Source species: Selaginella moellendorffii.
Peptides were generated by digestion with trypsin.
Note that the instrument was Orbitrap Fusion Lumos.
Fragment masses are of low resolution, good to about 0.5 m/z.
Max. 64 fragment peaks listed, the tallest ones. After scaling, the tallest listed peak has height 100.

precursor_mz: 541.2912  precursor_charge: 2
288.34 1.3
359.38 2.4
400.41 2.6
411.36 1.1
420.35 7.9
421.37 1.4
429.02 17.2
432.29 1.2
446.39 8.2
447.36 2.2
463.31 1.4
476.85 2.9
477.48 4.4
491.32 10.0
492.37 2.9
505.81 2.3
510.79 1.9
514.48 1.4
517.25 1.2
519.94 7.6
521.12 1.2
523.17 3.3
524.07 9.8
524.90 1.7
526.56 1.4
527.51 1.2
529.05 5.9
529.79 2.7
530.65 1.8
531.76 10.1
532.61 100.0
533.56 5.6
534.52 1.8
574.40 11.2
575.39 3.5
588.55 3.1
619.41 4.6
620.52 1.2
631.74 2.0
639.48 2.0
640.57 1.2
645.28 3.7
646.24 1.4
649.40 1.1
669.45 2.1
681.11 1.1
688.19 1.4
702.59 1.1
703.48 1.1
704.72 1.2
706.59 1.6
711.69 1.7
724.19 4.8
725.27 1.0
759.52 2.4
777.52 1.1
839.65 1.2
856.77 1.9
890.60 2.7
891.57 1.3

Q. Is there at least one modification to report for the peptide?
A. Negative.

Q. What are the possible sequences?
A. QPGPGAQSALR
Confidence: secure, 99%
Not ruled out: none

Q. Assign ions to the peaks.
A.
  359.38 y3
  400.41 y8++
  420.35 b5-NH3
  421.37 b5-NH3 isotope
  429.02 y9++
  446.39 y4
  447.36 y4 isotope
  477.48 y10++
  491.32 b6-NH3
  492.37 b6-NH3 isotope
  532.61 parent-H2O++
  574.40 y5
  575.39 y5 isotope
  619.41 b7-NH3
  620.52 b7-NH3 isotope
  890.60 b10-NH3
  891.57 b10-NH3 isotope

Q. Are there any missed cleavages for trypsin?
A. No.

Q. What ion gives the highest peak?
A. The ion observed at m/z 532.61 is parent-H2O++. It represents the whole peptide after loss of water.